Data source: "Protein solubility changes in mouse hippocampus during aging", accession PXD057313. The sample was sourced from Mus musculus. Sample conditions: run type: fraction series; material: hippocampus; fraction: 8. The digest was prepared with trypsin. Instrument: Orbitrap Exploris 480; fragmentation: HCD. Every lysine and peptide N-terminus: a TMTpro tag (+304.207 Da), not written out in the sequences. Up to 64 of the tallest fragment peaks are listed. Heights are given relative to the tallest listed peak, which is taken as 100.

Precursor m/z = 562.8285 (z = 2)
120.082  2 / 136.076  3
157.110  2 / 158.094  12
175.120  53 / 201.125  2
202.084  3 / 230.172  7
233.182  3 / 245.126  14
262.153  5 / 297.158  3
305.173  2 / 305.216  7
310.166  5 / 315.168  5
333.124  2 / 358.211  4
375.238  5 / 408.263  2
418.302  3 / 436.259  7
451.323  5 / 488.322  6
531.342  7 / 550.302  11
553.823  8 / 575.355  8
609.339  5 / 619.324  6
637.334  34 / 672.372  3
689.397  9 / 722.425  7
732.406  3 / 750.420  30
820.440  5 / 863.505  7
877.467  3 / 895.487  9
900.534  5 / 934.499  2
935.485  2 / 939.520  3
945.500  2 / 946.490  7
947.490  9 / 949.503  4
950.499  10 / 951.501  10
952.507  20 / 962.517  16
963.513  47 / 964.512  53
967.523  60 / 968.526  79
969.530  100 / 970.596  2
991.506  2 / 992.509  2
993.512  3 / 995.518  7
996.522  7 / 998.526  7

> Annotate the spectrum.
175.120 -> y1+; 262.153 -> y2+; 375.238 -> y3+; 488.322 -> y4+; 575.355 -> y5+; 689.397 -> y6+; 436.259 -> b1+; 550.302 -> b2+; 637.334 -> b3+; 750.420 -> b4+; 863.505 -> b5+; 157.110 -> y1-H2O+; 158.094 -> y1-NH3+; 245.126 -> y2-NH3+; 358.211 -> y3-NH3+; 672.372 -> y6-NH3+; 619.324 -> b3-H2O+; 732.406 -> b4-H2O+; 408.263 -> a1+; 609.339 -> a3+; 722.425 -> a4+; 553.823 -> precursor-H2O++; 297.158 -> internal-NSL-H2O; 315.168 -> internal-NSL; 305.216 -> whole tag

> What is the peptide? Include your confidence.
1. MNSLLSR, near certain

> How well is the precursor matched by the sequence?
That is an error of +7.1 ppm, since the calculated m/z is 562.8245.

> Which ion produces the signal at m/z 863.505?
The ion b5+ accounts for m/z 863.505: the first 5 residues (MNSLL), charge 1+.